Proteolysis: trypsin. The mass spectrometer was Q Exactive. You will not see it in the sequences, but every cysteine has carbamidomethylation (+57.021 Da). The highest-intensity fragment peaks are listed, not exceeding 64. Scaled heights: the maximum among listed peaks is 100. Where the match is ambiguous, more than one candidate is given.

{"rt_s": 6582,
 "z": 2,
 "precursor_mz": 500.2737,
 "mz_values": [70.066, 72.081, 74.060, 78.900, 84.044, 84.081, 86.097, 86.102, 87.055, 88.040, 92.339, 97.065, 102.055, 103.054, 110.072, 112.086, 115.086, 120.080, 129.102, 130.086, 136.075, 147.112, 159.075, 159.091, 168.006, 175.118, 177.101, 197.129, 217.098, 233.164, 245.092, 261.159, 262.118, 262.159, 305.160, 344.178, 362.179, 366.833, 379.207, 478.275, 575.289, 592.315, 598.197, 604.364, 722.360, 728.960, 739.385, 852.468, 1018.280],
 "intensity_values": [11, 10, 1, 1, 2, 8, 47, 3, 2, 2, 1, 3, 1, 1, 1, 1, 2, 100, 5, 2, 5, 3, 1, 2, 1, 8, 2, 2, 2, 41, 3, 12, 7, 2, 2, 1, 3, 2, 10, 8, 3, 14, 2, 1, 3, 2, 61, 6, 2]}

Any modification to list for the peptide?
No reportable modification.

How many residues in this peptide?
Number of residues: 8.

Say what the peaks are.
175.118 y1+, 379.207 y3+, 478.275 y4+, 592.315 y5+, 739.385 y6+, 852.468 y7+, 261.159 b2+, 305.160 y2-NH3+, 362.179 y3-NH3+, 575.289 y5-NH3+, 722.360 y6-NH3+, 233.164 a2+, 262.118 int FN, 72.081 imm(V), 86.097 imm(L/I), 87.055 imm(N), 112.086 imm(R-NH3), 120.080 imm(F)

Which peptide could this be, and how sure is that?
* FLFNVGFR (0.99)

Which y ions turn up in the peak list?
y1, y3, y4, y5, y6 and y7.